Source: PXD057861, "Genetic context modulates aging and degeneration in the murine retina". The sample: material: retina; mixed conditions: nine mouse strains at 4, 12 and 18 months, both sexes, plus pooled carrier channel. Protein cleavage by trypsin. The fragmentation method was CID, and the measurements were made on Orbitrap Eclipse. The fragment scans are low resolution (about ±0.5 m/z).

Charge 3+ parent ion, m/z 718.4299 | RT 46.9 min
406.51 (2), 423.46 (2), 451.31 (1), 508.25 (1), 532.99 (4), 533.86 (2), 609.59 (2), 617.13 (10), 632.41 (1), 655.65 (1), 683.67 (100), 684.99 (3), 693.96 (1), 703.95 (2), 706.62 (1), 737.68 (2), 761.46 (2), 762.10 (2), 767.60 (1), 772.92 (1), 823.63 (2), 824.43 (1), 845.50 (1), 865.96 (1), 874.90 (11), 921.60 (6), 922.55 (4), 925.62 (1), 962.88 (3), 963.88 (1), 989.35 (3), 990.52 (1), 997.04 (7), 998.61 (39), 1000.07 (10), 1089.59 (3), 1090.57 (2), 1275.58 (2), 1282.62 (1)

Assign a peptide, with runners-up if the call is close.
[+304.2071]-TPEK[+304.2071]PAPGSATGK[+304.2071]
Reliability: secure, 99%

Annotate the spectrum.
874.90 [y12²⁺] | 617.13 [b6²⁺] | 921.60 [y7] | 532.99 [b4²⁺] | 922.55 [y7 13C] | 1089.59 [y9] | 684.99 [b8-H2O²⁺] | 406.51 [b1] | 1090.57 [y9 13C] | 761.46 [y10²⁺]

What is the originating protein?
Ankyrin-2 (Ank2, Q8C8R3), residues 1905 to 1917.

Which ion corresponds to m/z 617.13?
That's b6²⁺ at m/z 617.13, in other words the first 6 residues (TPEKPA), charge 2+.

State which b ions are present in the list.
b1, b4 and b6.